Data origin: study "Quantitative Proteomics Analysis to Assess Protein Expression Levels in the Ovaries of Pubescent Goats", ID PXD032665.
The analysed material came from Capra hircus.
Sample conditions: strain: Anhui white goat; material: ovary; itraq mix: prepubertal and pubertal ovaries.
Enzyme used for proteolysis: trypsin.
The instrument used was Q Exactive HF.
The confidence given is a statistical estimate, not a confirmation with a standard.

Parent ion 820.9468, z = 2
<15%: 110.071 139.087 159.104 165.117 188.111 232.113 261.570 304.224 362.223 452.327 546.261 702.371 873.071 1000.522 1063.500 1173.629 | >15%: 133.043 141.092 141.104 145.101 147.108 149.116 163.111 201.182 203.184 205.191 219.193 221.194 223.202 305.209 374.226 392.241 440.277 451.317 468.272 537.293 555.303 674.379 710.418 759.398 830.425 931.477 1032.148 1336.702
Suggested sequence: [+304.2054]-YSFGATC[+57.0215]VK[+304.2054] (0.99)
Precursor error: -3.8 ppm; Share of listed intensity explained: 33%; Backbone bonds with an ion: 7 of 8; Observed mass: 1639.879 Da
Ions assigned:
133.043  imm. C(cam)
305.209  whole tag
440.277  a1+
451.317  y1+
468.272  b1+
537.293  b2-H2O+
555.303  b2+
674.379  a3+
702.371  b3+
710.418  y3+
759.398  b4+
830.425  b5+
931.477  b6+
1173.629  y8+